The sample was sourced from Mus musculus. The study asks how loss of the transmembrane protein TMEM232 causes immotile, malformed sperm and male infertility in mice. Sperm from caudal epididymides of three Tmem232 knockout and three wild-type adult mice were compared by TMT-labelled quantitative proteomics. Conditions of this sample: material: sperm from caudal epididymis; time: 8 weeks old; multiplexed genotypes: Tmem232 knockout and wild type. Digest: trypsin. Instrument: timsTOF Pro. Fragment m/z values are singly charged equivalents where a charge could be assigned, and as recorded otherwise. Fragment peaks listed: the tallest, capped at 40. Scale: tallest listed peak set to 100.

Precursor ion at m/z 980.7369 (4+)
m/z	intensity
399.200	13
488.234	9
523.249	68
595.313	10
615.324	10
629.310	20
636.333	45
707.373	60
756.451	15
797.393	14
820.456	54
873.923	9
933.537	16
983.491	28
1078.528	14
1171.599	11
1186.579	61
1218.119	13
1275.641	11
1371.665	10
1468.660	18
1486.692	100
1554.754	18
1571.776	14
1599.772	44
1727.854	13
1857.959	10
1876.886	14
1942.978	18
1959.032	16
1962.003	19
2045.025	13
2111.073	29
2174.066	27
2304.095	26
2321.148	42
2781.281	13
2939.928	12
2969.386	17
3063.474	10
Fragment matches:
m/z 1486.692: b13
m/z 523.249: y5
m/z 1186.579: b10
m/z 707.373: y7
m/z 820.456: y8
m/z 636.333: y6
m/z 1599.772: b14
m/z 2321.148: y21
m/z 2174.066: y20
m/z 2304.095: y21-NH3
m/z 629.310: b11++
m/z 2969.386: b26-H2O
m/z 933.537: y9
m/z 1571.776: a14
m/z 1078.528: y20-H2O++
m/z 797.393: b7
m/z 2781.281: b24-H2O
m/z 2045.025: y19
m/z 399.200: b7++
m/z 1371.665: b12
m/z 873.923: b15++
Peptide candidates:
1. YGVKPHDIFEANDLFEN[Deamidated]TNHTQVQSTLLALASM[Oxidation]AK: 30%
2. YGVKPHDIFEANDLFENTN[Deamidated]HTQVQSTLLALASM[Oxidation]AK: 25%
3. YGVKPHDIFEANDLFENTNHTQ[Deamidated]VQSTLLALASM[Oxidation]AK: 15%
4. YGVKPHDIFEANDLFENTNHTQVQ[Deamidated]STLLALASM[Oxidation]AK: 10%
Protein match: Calponin-1 (Cnn1, Q08091)
Residues: 98-132
Taxon: Mus musculus